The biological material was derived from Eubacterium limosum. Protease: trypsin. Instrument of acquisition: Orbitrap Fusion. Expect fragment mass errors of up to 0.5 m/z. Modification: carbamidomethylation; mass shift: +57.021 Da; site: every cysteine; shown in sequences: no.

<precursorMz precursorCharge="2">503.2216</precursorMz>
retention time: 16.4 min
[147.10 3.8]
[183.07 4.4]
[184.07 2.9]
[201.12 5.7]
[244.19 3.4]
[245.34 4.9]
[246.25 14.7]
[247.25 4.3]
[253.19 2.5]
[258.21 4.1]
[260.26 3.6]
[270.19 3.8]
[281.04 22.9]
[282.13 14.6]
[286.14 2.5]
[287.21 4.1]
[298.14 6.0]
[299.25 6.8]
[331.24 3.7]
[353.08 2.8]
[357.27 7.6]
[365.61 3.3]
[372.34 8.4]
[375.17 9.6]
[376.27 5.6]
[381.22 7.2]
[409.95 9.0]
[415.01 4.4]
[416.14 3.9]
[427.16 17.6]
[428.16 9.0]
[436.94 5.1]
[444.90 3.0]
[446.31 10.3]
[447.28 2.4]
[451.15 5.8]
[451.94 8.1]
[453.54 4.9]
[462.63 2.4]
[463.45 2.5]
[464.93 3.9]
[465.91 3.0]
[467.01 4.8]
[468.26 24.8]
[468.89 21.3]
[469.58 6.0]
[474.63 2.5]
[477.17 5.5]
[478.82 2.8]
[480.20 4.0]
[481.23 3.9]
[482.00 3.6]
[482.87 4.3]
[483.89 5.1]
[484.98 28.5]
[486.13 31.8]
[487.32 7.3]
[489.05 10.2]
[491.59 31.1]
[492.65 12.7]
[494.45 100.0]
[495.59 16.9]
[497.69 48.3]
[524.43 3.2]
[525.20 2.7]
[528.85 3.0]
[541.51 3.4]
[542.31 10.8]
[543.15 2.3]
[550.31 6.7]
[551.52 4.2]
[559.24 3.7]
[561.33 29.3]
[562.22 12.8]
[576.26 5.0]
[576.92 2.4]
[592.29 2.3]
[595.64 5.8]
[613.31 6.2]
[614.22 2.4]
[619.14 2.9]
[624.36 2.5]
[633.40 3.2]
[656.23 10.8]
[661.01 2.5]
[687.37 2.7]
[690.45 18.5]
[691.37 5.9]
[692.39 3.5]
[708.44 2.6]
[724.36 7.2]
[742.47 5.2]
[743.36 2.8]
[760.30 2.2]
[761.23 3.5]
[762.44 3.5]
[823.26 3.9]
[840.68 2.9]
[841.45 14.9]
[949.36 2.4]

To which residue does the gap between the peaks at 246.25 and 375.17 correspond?
The interval measures 128.92 and matches glutamate (E), residue mass 129.04.

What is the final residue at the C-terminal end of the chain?
Lysine, i.e. K.

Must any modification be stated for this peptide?
The answer is no.

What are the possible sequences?
1) EDAEDAEVK - confident

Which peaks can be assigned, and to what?
147.10 is y1, 246.25 is y2, 298.14 is b3-H2O, 357.27 is y3-H2O, 372.34 is y7-H2O++, 375.17 is y3, 427.16 is b4-H2O, 446.31 is y4, 447.28 is y4 isotope, 494.45 is parent-H2O++, 542.31 is b5-H2O, 543.15 is b5-H2O isotope, 561.33 is y5, 562.22 is y5 isotope, 613.31 is b6-H2O, 614.22 is b6-H2O isotope, 690.45 is y6, 691.37 is y6 isotope, 760.30 is b7, 841.45 is b8-H2O